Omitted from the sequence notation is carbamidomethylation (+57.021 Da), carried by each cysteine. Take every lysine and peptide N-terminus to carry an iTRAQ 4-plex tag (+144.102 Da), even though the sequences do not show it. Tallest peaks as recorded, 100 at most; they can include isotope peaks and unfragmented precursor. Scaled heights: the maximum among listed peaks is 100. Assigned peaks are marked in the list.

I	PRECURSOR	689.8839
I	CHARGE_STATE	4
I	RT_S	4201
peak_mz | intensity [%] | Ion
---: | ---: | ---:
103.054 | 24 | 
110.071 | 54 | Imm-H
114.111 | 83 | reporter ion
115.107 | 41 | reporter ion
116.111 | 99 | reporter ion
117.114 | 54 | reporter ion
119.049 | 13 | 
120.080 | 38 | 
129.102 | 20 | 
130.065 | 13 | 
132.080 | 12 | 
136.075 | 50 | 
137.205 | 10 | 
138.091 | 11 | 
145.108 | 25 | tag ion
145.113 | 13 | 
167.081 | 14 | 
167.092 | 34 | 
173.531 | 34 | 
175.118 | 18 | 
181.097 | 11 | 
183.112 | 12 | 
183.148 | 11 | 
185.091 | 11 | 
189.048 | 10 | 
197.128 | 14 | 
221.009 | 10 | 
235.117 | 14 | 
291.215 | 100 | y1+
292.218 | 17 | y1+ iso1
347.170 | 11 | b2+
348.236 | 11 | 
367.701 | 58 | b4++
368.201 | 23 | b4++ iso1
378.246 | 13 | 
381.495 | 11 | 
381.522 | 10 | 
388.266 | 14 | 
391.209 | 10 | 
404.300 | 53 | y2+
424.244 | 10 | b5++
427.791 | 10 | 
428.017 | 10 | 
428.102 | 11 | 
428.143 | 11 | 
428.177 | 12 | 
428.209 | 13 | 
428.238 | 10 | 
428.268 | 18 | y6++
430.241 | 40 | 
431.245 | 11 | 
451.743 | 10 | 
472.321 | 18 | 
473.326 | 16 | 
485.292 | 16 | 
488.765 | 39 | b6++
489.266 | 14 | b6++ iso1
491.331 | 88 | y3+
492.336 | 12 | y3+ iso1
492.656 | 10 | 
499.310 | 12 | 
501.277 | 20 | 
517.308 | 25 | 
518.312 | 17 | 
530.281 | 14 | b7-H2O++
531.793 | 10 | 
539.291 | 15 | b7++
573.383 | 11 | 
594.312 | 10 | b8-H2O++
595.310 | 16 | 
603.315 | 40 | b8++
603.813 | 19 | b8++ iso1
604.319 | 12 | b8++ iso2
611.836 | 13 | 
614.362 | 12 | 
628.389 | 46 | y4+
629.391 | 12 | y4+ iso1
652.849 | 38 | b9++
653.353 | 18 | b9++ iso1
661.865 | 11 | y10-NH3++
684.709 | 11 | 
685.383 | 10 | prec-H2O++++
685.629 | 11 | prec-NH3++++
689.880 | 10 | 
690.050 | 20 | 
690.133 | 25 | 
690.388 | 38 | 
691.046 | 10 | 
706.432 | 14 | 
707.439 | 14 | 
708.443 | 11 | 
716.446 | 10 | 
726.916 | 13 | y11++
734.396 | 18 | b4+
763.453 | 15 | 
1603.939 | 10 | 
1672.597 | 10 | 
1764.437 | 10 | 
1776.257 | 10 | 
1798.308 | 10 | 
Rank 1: SDKDLETQVIQLNEQVHSLK (confidence 0.99)
Modifications: only the fixed ones; Share of listed intensity explained: 52%; Bond coverage: 12 of 19; Protein match: Microtubule-associated protein RP/EB family member 2 (MAPRE2, Q15555); Protein's organism: Homo sapiens; Neutral mass: 2755.506 Da

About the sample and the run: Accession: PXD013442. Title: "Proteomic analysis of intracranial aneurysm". Sample organism: Homo sapiens. Recorded for this sample: material: brain vessel tissue; groups in itraq mix: control and three intracranial aneurysm subgroups (pooled). Enzyme used for proteolysis: trypsin. Tandem mass spectra were obtained on LTQ Orbitrap by means of HCD fragmentation.